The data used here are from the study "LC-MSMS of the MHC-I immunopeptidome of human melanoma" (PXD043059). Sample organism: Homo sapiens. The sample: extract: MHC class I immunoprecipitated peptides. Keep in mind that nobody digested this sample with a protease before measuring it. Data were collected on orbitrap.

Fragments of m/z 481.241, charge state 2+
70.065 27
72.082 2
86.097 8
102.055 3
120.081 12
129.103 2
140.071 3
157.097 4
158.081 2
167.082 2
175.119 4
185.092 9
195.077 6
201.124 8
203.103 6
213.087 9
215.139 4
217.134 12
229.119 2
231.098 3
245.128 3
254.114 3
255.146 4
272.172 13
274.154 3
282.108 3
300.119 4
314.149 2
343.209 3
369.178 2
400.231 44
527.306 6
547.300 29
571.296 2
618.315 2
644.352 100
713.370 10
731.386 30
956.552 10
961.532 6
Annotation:
175.119	y1
272.172	y2
343.209	y3
400.231	y4
547.300	y5
274.154	y5(2+)
644.352	y6
731.386	y7
231.098	b2
255.146	y2-17
713.370	y7-18
213.087	b2-18
300.119	b3-18
102.055	a1
203.103	a2
157.097	int(SP-28)
167.082	int(SP-18)
185.092	int(SP)
217.134	int(PF-28)
245.128	int(PF)
70.065	Imm-P
120.081	Imm-F
Candidate peptides: {"ETSPFGAPR": "99%"}
Modified residues: none | Formula: C42H64N12O14 | Theoretical neutral mass: 960.4665 Da | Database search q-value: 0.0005 | Protein: NBPF family member NBPF3 (NBPF3, Q9H094) | Residues: 20-28 | Measured neutral mass: 960.467 Da | Order taken from the database: E1-T2